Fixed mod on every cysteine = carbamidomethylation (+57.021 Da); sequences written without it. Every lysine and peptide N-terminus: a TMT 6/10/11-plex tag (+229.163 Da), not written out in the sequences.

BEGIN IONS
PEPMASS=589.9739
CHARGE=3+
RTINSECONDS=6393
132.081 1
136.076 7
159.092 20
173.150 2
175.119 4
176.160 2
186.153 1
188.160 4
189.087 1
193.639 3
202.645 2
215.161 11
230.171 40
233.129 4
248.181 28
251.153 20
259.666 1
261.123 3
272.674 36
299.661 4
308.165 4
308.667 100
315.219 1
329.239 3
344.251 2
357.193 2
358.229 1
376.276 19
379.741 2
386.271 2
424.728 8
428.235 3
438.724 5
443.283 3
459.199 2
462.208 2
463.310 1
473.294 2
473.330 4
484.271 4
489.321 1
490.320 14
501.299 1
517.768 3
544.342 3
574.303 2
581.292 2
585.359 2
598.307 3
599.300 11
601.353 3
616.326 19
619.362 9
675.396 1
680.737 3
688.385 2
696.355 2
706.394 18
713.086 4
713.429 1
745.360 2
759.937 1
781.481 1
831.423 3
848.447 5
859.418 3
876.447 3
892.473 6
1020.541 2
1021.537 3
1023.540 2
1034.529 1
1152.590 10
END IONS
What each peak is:
ion	m/z
y1	376.276
y2	490.320
y3	619.362
y4	706.394
y5	892.473
y7	1152.590
b1	386.271
b1²⁺	193.639
b2	501.299
b2²⁺	251.153
b3	616.326
b3²⁺	308.667
b4²⁺	357.193
b5	876.447
b5²⁺	438.724
y3-H2O	601.353
y4-H2O	688.385
b2-NH3	484.271
b3-NH3	599.300
b3-H2O²⁺	299.661
b4-NH3	696.355
b5-NH3	859.418
a5	848.447
PY-CO internal	233.129
PY internal	261.123
imm Y	136.076
imm W	159.092
intact tag	230.171
Possible peptides:
1. RDDPYWSENK 99%
PTMs: only the fixed ones
Elemental formula: C73[13C]8H120N18[15N]2O24
Theoretical neutral mass: 1766.8993 Da
Matched intensity: 67%
Backbone bonds with an ion: 9 of 9
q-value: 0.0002
Protein: SAFB-like transcription modulator (SLTM, Q9NWH9)
Precursor neutral mass: 1766.900 Da
Order not fixed by the main ion series: none

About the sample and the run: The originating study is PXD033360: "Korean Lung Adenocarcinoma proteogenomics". Sample: Homo sapiens. Recorded for this sample: material: lung tissue; clinical group: never-smoker lung adenocarcinoma without EGFR or ALK alteration; extract: tryptic peptides, high-pH reversed-phase fraction, global proteome; fraction: 1. Enzyme used for proteolysis: trypsin. Spectra from Q Exactive, fragmentation method HCD.